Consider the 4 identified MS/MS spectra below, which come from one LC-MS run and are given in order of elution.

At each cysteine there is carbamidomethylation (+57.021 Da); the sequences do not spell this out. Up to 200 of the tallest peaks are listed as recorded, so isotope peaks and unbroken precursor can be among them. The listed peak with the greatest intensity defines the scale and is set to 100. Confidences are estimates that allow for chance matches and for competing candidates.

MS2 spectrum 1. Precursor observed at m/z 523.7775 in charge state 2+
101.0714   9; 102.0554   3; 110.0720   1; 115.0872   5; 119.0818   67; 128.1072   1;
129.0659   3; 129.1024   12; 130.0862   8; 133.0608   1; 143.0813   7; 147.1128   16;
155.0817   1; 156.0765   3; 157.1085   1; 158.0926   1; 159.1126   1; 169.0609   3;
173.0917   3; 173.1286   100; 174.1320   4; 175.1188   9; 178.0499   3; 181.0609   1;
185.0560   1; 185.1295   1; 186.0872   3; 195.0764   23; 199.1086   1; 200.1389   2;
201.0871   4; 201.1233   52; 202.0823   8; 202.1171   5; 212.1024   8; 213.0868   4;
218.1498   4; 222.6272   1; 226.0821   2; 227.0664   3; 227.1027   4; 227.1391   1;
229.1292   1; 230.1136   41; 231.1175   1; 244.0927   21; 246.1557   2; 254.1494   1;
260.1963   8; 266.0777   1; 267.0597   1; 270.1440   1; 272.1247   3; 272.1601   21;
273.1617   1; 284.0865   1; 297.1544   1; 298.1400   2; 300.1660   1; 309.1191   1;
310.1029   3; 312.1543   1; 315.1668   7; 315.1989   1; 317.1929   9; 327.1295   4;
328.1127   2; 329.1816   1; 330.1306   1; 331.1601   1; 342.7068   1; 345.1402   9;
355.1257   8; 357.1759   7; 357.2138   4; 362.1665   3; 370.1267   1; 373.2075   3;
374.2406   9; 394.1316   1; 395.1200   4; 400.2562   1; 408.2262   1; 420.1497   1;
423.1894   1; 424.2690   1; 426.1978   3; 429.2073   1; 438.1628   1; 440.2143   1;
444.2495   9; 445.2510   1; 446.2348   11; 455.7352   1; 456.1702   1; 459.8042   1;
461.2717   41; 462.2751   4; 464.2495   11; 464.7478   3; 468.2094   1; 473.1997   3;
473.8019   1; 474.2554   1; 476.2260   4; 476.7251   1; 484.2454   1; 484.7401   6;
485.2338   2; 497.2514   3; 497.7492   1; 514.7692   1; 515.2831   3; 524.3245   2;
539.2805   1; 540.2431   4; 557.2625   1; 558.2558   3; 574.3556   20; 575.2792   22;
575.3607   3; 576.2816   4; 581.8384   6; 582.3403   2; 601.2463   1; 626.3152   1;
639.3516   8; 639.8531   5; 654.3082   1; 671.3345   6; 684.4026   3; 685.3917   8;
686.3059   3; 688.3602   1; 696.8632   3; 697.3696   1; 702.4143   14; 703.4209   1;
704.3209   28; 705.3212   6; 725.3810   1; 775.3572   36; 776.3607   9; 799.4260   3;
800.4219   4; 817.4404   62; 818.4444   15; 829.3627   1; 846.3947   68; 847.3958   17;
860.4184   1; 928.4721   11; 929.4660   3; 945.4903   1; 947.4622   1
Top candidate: TQDQISNIK [very high, 99%]
Monoisotopic mass: 1045.5404 Da
Precursor error: +0.1 ppm
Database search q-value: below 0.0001
Taxon: Homo sapiens
Assignments: 817.44 -> y7, 230.11 -> b2, 461.27 -> y4, 574.36 -> y5, 147.11 -> y1, 818.44 -> y7 13C, 702.41 -> y6, 129.10 -> y1-H2O, 464.25 -> y8-H2O^2, 928.47 -> y8-NH3, 444.25 -> y4-NH3, 374.24 -> y3, 101.07 -> immonium Q, 345.14 -> b3, 685.39 -> y6-NH3, 212.10 -> b2-H2O, 260.20 -> y2, 130.09 -> y1-NH3, 315.17 -> int(ISN), 357.18 -> int(DQI), 202.12 -> a2, 462.28 -> y4 13C, 800.42 -> y7-NH3, 357.21 -> y3-NH3, 213.09 -> b2-NH3, 327.13 -> b3-H2O, 464.75 -> y8-H2O^2 13C, 473.20 -> b4, 684.40 -> y6-H2O, 575.36 -> y5 13C, 799.43 -> y7-H2O, 485.23 -> int(QDQI), 328.11 -> b3-NH3, 297.15 -> int(ISN-H2O), 456.17 -> b4-NH3, 703.42 -> y6 13C, 231.12 -> b2 13C, 329.18 -> int(QIS), 342.71 -> y6-H2O^2, 222.63 -> y4-NH3^2, 445.25 -> y4-NH3 13C, 514.77 -> parent-H2O^2

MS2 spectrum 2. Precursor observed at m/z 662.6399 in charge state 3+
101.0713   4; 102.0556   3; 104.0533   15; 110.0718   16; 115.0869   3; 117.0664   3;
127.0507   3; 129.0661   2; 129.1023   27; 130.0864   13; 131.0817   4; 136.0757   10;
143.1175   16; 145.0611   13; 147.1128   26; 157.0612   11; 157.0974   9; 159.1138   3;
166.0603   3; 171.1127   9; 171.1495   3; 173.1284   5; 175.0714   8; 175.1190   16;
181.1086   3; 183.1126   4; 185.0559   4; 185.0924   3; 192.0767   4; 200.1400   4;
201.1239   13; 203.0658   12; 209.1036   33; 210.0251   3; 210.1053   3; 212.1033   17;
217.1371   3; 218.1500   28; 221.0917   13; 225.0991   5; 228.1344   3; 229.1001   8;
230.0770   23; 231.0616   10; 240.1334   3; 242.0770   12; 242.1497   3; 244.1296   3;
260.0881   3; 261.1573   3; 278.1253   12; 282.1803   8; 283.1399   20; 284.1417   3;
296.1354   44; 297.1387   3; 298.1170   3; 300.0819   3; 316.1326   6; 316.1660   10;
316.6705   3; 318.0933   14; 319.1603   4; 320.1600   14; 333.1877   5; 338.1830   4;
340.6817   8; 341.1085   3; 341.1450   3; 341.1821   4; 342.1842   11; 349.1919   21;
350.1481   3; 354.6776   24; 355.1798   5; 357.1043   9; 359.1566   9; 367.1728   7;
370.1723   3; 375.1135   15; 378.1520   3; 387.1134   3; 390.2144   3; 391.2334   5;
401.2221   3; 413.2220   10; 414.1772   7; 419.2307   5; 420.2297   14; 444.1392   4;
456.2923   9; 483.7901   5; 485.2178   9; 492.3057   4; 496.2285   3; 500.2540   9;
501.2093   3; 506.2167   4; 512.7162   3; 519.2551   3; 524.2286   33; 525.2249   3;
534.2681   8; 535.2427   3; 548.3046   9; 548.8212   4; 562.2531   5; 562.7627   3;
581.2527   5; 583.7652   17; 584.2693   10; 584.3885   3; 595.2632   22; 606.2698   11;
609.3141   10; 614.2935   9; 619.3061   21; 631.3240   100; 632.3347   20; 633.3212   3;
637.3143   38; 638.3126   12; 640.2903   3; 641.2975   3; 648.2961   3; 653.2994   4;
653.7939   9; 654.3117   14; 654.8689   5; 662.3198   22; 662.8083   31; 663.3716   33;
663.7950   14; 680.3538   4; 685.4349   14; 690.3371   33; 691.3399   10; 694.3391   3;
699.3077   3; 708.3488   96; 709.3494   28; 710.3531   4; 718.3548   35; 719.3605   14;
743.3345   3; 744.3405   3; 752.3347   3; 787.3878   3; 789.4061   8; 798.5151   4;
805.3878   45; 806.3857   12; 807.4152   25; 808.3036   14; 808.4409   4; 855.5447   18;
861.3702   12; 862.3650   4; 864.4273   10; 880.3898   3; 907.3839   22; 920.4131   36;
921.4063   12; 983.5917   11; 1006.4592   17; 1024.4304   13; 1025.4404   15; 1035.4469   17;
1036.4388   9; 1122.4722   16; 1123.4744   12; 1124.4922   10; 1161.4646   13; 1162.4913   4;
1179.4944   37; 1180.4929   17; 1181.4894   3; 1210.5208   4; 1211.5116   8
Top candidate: AHSPMIAVGSDDSSPNAMAK [very high, 99%]
Monoisotopic mass: 1984.8983 Da
Precursor error: -0.2 ppm
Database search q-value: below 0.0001
Taxon: Homo sapiens
Assignments: 631.32 -> y6, 708.35 -> b7, 805.39 -> y8, 296.14 -> b3, 637.31 -> b6, 1179.49 -> y12, 920.41 -> y9, 718.35 -> y7, 690.34 -> b7-H2O, 209.10 -> b2, 524.23 -> b5, 709.35 -> b7 13C, 218.15 -> y2, 129.10 -> y1-H2O, 147.11 -> y1, 807.42 -> b8, 354.68 -> b7^2, 349.19 -> y3, 619.31 -> b6-H2O, 283.14 -> int(PNA), 1035.45 -> y10, 1180.49 -> y12 13C, 212.10 -> int(PN), 110.07 -> immonium H, 143.12 -> int(AV-CO), 1122.47 -> y11, 104.05 -> immonium M, 375.11 -> int(GSDD), 420.23 -> y4, 719.36 -> y7 13C, 318.09 -> int(SDD), 145.06 -> int(GS), 130.09 -> y1-NH3, 201.12 -> y2-NH3, 638.31 -> b6 13C, 1123.47 -> y11 13C, 806.39 -> y8 13C, 203.07 -> int(SD), 278.13 -> b3-H2O, 242.08 -> int(GSD-H2O), 342.18 -> int(PMI), 157.06 -> int(SS-H2O), 609.31 -> a6, 316.17 -> y6^2, 413.22 -> int(PMIA), 691.34 -> b7-H2O 13C, 231.06 -> int(DD), 171.11 -> int(AV), 485.22 -> int(PNAMA), 359.16 -> int(VGSD), 157.10 -> int(VG), 614.29 -> y6-NH3, 534.27 -> y5, 229.10 -> int(PM), 175.07 -> int(SS), 789.41 -> b8-H2O, 414.18 -> int(PNAM), 316.13 -> int(SPM), 355.18 -> b7^2 13C, 225.10 -> int(HS), 680.35 -> a7, 506.22 -> b5-H2O, 319.16 -> b6^2, 185.06 -> int(SD-H2O), 200.14 -> y2-H2O, 710.35 -> b7 13C2, 228.13 -> int(AVG), 181.11 -> a2, 370.17 -> int(SPNA), 316.67 -> y6^2 13C, 244.13 -> int(VGS), 297.14 -> b3 13C, 185.09 -> int(SP), 260.09 -> int(GSD), 127.05 -> int(GS-H2O), 117.07 -> int(GS-CO), 300.08 -> int(SDD-H2O), 1181.49 -> y12 13C2, 210.11 -> b2 13C, 284.14 -> int(PNA) 13C

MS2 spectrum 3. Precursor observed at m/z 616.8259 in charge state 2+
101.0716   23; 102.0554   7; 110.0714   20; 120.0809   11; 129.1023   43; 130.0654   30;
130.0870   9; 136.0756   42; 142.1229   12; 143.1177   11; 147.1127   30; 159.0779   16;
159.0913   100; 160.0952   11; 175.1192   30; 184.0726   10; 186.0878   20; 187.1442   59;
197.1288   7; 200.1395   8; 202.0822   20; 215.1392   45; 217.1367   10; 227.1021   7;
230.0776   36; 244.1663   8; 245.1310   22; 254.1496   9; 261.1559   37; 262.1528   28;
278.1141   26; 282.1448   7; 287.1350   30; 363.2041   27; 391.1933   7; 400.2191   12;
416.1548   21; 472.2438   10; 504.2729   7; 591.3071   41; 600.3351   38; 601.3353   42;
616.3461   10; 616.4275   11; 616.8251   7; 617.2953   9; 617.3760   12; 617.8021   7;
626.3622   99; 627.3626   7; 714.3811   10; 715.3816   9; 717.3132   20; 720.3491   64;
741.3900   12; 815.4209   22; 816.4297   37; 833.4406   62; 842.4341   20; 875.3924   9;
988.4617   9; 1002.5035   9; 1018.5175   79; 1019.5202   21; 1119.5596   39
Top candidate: ITGQLESLESR [very high, 99%]
Monoisotopic mass: 1231.6408 Da
Precursor error: -2.9 ppm
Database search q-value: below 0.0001
Taxon: Homo sapiens
Assignments: 1018.52 -> y9, 720.35 -> y6, 833.44 -> y7, 187.14 -> a2, 215.14 -> b2, 591.31 -> y5, 1119.56 -> y10, 287.14 -> int(TGQ), 175.12 -> y1, 262.15 -> y2, 101.07 -> immonium Q, 815.42 -> y7-H2O, 1019.52 -> y9 13C, 400.22 -> b4, 472.24 -> y8-H2O^2, 254.15 -> b3-H2O, 244.17 -> a3, 102.06 -> immonium E, 616.83 -> parent^2, 504.27 -> y4, 197.13 -> b2-H2O, 391.19 -> y3

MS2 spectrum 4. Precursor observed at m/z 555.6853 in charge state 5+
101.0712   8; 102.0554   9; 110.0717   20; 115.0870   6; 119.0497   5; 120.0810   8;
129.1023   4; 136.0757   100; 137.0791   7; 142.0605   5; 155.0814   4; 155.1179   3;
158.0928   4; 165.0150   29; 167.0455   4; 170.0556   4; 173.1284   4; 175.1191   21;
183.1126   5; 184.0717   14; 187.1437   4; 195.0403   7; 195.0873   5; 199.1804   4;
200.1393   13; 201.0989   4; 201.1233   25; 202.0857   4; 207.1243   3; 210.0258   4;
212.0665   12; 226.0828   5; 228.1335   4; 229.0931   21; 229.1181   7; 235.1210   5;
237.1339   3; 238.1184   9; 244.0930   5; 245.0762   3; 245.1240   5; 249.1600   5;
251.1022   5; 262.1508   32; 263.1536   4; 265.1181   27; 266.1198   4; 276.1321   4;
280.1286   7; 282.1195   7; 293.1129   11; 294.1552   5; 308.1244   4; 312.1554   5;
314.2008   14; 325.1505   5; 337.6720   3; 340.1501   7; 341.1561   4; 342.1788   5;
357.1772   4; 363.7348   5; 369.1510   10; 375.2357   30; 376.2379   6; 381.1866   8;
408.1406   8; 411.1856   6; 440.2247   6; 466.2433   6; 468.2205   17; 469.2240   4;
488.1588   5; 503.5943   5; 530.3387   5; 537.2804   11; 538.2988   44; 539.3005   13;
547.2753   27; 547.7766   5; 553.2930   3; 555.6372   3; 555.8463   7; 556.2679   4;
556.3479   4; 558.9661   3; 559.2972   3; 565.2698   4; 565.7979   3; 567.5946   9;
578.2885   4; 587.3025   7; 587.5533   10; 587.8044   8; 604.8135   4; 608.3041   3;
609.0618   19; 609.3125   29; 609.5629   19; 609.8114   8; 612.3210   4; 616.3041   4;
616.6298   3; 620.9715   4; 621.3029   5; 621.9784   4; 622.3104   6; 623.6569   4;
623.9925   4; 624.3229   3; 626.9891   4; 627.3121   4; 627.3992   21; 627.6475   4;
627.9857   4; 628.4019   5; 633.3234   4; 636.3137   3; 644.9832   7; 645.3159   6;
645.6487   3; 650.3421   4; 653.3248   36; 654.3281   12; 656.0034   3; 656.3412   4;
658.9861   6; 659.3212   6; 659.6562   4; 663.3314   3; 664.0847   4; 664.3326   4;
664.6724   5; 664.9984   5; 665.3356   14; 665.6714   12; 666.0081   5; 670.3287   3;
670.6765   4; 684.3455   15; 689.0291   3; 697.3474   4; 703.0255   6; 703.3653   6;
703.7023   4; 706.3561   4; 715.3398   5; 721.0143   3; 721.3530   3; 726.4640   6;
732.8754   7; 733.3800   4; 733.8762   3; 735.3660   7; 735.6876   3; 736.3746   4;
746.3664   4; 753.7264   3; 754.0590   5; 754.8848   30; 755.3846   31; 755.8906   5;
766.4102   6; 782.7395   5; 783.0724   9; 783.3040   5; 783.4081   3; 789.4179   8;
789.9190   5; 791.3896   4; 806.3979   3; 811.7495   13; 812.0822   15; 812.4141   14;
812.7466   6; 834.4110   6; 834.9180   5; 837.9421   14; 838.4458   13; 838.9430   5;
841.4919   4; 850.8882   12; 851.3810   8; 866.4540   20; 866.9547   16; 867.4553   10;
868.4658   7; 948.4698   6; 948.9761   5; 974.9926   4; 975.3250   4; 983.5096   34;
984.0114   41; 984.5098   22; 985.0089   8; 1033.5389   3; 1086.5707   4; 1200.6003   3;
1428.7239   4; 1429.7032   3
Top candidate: NNISSGHVPHGPLTRPSEQLDYLSR [very high, 99%]
Monoisotopic mass: 2773.3896 Da
Precursor error: +0.2 ppm
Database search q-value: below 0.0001
Taxon: Homo sapiens
Assignments: 136.08 -> immonium Y, 538.30 -> y4, 984.01 -> y17^2 13C, 653.32 -> y5, 983.51 -> y17^2, 262.15 -> y2, 375.24 -> y3, 984.51 -> y17^2 13C2, 229.09 -> b2, 175.12 -> y1, 110.07 -> immonium H, 866.45 -> y15^2, 866.95 -> y15^2 13C, 812.08 -> y22^3 13C, 837.94 -> y14^2, 812.41 -> y22^3 13C2, 539.30 -> y4 13C, 838.45 -> y14^2 13C, 811.75 -> y22^3, 212.07 -> b2-NH3, 654.33 -> y5 13C, 369.15 -> int(SSGH), 867.46 -> y15^2 13C2, 102.06 -> immonium E, 783.07 -> y21^3 13C, 101.07 -> immonium Q, 985.01 -> y17^2 13C3, 789.42 -> y13^2, 381.19 -> int(SGHV), 137.08 -> immonium Y 13C, 282.12 -> int(SGH), 732.88 -> y12^2, 812.75 -> y22^3 13C3, 376.24 -> y3 13C, 766.41 -> y6, 342.18 -> b3, 789.92 -> y13^2 13C, 294.16 -> int(GHV), 838.94 -> y14^2 13C2, 325.15 -> b3-NH3, 782.74 -> y21^3, 245.12 -> y2-NH3, 754.06 -> y20^3 13C, 158.09 -> y1-NH3, 706.36 -> b14^2, 623.99 -> y16^3 13C, 357.18 -> int(QLD), 623.66 -> y16^3, 656.34 -> y17^3 13C, 263.15 -> y2 13C, 201.10 -> a2, 974.99 -> y17-NH3^2, 746.37 -> b21^3, 733.38 -> y12^2 13C, 697.35 -> b14-H2O^2, 753.73 -> y20^3, 783.41 -> y21^3 13C2, 689.03 -> y18^3, 656.00 -> y17^3, 558.97 -> y14^3, 624.32 -> y16^3 13C2, 733.88 -> y12^2 13C2, 559.30 -> y14^3 13C

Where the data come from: Material from Homo sapiens was analysed. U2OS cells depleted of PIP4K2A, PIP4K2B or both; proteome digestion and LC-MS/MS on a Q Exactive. Sample details: strain: U2OS; material: cells. The proteins were cleaved with trypsin. The mass spectrometer was Q Exactive.